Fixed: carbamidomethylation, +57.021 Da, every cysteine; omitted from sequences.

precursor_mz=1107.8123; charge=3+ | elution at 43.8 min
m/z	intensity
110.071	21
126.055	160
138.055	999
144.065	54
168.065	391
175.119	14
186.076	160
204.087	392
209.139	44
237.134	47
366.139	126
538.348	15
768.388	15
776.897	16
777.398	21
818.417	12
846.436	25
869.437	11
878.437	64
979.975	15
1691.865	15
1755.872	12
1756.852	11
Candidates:
1) HVTDM[+15.9949]NSTIHLLR with an N-glycan of about 1769 Da, composition not settled: high
Measured neutral mass: 3320.415 Da
Fragment annotation:
110.071	21	immonium H
126.055	160	n/a
138.055	999	HexNAc fragment
144.065	54	HexNAc fragment
168.065	391	HexNAc-2H2O
175.119	14	y1
186.076	160	HexNAc-H2O
204.087	392	HexNAc
209.139	44	a2
237.134	47	b2
366.139	126	HexHexNAc
538.348	15	y4
768.388	15	n/a
776.897	16	Y0^2
777.398	21	Y0^2+i
818.417	12	n/a
846.436	25	n/a
869.437	11	n/a
878.437	64	Y1^2
979.975	15	Y2^2
1691.865	15	n/a
1755.872	12	Y1
1756.852	11	n/a

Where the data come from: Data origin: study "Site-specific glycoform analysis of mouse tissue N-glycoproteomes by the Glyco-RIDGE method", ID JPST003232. The analysed material came from Mus musculus. Sample conditions: material: stomach. Digestion protease: trypsin. These spectra were measured on LTQ Orbitrap Velos.